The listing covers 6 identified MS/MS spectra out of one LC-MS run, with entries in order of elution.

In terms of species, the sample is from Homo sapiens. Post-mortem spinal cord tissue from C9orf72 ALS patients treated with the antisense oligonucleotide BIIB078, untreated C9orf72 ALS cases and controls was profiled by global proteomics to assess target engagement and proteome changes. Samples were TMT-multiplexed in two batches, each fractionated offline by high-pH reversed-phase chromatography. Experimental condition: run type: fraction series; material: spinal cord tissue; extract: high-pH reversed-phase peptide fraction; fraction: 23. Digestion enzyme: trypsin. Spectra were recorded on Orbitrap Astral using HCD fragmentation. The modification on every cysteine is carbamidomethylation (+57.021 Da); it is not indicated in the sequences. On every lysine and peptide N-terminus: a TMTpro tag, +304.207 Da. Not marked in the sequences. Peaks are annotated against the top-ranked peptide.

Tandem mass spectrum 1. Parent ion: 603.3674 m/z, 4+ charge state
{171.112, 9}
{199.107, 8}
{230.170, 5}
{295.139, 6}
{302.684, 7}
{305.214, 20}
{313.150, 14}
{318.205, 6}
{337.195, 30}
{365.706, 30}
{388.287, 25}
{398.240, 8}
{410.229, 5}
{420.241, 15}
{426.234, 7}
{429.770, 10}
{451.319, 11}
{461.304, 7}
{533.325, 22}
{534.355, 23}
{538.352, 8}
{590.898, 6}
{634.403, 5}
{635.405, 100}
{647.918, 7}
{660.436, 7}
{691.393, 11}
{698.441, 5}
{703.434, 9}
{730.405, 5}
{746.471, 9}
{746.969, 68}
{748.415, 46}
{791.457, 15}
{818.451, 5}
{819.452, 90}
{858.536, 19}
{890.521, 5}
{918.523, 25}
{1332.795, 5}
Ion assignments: 451.32 y1, 538.35 y2, 635.41 y3, 318.21 y3^2+, 534.36 y4^2+, 590.90 y5^2+, 647.92 y6^2+, 698.44 y7^2+, 746.97 y8^2+, 420.24 b1, 533.33 b2, 691.39 b4, 748.42 b5, 819.45 b6, 918.52 b7, 730.41 b5-H2O, 791.46 a6, 890.52 a7, 171.11 AV internal, 199.11 PT internal, 295.14 PTN-H2O internal, 313.15 PTN internal, 426.23 PTNL internal, 660.44 NLK internal, 858.54 PTNLK internal, 305.21 whole tag
Proposed sequence: DLASGAVPTNLKPSK [confident, 99%]
Modifications: only the fixed ones
Precursor error: -0.3 ppm
Intensity explained: 78%
Backbone bonds with an ion: 13 of 14
Measured neutral mass: 2409.440 Da

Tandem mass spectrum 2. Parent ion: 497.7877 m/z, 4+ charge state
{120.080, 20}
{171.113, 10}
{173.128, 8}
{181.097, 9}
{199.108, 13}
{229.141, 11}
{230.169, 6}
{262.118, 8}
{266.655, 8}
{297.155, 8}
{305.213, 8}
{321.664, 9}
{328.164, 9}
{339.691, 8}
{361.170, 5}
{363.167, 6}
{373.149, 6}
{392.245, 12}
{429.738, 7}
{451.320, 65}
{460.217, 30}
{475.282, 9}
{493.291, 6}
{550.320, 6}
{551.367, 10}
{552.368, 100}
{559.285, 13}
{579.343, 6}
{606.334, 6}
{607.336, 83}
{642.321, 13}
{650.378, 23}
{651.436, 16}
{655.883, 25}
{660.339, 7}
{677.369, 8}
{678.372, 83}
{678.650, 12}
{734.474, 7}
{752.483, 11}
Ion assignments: 451.32 y1, 552.37 y2, 651.44 y3, 752.48 y4, 655.88 y9^2+, 392.25 b1, 493.29 b2, 550.32 b3, 607.34 b4, 678.37 b5, 734.47 y4-H2O, 475.28 b2-H2O, 579.34 a4, 650.38 a5, 171.11 PT-CO internal, 181.10 PT-H2O internal, 199.11 PT internal, 262.12 FN internal, 363.17 TFN internal, 460.22 PTFN internal, 559.29 PTFNV internal, 660.34 PTFNVT internal, 120.08 F immonium, 305.21 whole tag
Proposed sequence: STGGAPTFNVTVTK [confident, 99%]
Modifications: only the fixed ones
Precursor error: -0.9 ppm
Intensity explained: 81%
Backbone bonds with an ion: 9 of 13
Measured neutral mass: 1987.122 Da

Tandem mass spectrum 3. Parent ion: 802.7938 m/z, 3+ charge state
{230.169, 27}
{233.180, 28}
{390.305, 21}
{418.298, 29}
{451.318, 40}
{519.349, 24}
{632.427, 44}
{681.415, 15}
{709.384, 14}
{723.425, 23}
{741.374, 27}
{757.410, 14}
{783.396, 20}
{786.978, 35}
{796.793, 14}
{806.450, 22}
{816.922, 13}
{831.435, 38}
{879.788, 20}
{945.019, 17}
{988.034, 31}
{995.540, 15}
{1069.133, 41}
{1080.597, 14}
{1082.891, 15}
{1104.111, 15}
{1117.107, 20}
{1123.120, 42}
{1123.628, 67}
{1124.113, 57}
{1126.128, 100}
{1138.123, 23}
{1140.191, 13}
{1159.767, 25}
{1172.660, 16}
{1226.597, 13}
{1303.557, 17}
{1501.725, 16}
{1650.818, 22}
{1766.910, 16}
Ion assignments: 451.32 y1, 806.45 y4, 831.44 y11^2+, 418.30 b1, 519.35 b2, 632.43 b3, 390.31 a1, 796.79 prec-H2O^3+
Proposed sequence: LTLLTCQVRPNPEEK [fairly confident, 90%]
Modifications: only the fixed ones
Precursor error: -0.1 ppm
Intensity explained: 22%
Backbone bonds with an ion: 6 of 14
Measured neutral mass: 2405.360 Da

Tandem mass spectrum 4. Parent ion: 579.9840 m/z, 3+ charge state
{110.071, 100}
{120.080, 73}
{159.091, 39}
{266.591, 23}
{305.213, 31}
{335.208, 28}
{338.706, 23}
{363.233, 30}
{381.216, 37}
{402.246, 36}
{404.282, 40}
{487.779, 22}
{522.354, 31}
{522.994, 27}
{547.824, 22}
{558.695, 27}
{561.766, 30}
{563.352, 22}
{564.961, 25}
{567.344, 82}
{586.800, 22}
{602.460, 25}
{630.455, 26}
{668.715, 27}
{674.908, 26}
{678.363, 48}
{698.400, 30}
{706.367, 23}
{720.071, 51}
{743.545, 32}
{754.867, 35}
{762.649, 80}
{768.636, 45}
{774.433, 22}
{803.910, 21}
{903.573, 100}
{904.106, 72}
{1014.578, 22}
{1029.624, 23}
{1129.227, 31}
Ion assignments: 402.25 y4, 678.36 y6, 404.28 b1, 567.34 b2, 381.22 b4^2+, 110.07 H immonium, 120.08 F immonium, 159.09 W immonium, 305.21 whole tag
Proposed sequence: VYHGWLFEGLGR [fairly confident, 90%]
Modifications: only the fixed ones
Precursor error: -1.2 ppm
Intensity explained: 32%
Backbone bonds with an ion: 5 of 11
Measured neutral mass: 1736.930 Da

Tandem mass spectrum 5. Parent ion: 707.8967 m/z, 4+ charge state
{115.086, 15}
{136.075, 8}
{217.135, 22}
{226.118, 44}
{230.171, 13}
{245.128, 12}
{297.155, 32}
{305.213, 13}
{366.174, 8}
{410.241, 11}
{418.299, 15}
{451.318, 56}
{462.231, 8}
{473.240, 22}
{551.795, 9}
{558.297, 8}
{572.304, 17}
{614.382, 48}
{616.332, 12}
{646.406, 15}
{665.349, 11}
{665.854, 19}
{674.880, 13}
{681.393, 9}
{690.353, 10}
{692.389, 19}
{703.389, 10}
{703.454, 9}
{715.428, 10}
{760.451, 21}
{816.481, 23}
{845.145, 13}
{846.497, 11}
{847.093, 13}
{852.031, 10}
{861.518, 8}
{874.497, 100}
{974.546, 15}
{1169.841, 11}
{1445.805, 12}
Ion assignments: 451.32 y1, 614.38 y2, 715.43 y3, 816.48 y4, 974.55 y6, 692.39 y10^2+, 418.30 b1, 646.41 b3, 760.45 b5, 874.50 b6, 1445.81 b11, 846.50 a6, 703.39 prec-H2O^4+, 217.14 PF-CO internal, 226.12 PQ internal, 245.13 PF internal, 297.16 PQA internal, 410.24 PQAL internal, 473.24 PFLD internal, 572.30 PFLDV internal, 136.08 Y immonium, 305.21 whole tag
Proposed sequence: ILDGGNPFLDVPQALSATTYK [confident, 99%]
Modifications: only the fixed ones
Precursor error: -1.4 ppm
Intensity explained: 73%
Backbone bonds with an ion: 10 of 20
Measured neutral mass: 2827.558 Da

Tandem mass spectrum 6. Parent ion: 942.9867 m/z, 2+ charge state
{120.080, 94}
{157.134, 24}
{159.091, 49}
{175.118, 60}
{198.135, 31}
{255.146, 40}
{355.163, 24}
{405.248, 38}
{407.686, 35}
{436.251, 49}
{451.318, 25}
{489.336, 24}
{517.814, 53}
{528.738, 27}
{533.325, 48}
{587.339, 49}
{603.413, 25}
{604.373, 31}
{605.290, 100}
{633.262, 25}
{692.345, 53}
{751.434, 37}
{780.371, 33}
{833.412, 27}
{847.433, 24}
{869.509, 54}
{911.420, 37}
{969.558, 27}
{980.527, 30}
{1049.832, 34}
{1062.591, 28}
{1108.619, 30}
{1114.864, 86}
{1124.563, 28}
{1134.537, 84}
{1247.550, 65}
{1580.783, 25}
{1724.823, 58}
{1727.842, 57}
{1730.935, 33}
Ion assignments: 175.12 y1, 605.29 y5, 833.41 y7, 1134.54 y10, 489.34 b2, 604.37 b3, 751.43 b4, 255.15 y2-NH3, 120.08 F immonium
Proposed sequence: ALDFPGFLDMMAPR [fairly confident, 90%]
Modifications: only the fixed ones
Precursor error: -0.5 ppm
Intensity explained: 29%
Backbone bonds with an ion: 6 of 13
Measured neutral mass: 1883.959 Da